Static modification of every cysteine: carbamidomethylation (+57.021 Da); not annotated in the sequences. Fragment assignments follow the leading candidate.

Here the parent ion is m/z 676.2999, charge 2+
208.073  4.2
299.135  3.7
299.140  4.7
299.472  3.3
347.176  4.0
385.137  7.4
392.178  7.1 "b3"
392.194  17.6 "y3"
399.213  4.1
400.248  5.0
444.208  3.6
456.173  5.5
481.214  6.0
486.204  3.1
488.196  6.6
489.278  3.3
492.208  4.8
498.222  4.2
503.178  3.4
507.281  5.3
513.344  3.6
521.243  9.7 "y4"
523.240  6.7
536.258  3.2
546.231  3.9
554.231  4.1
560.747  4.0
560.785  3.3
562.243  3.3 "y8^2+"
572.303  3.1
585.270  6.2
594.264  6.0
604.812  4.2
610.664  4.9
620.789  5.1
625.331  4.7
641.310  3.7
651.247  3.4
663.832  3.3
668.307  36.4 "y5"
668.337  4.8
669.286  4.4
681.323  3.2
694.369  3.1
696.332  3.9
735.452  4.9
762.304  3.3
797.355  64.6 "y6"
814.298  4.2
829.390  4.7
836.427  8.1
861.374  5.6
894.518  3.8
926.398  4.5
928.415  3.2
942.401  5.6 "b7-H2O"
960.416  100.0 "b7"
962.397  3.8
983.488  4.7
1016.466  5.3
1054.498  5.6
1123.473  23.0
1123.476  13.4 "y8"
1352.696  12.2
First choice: DLYYQ[Deamidated]FENMK
Confidence: almost certain
PTMs: deamidation on Q5; Elemental formula: C62H86N12O20S; Calculated mass: 1350.5802 Da; Matched intensity: 49%; Cleavages seen: 6 of 9; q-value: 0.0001; Protein match: T9SS C-terminal target domain-containing protein (D1632_17430, A0A3M7L5T4); Order not shown by the fragments: D1-L2, N8-K10

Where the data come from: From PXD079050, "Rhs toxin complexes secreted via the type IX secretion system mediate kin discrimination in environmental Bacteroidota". Sampled organism(s): Chryseobacterium nematophagum. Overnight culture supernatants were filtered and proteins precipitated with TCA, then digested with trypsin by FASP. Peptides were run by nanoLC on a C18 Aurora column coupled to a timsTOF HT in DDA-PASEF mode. The sample: material: culture supernatant (secreted proteins); genotype: wild type; time: overnight culture; extract: TCA precipitation. Proteolysis: trypsin. Instrument = timsTOF HT.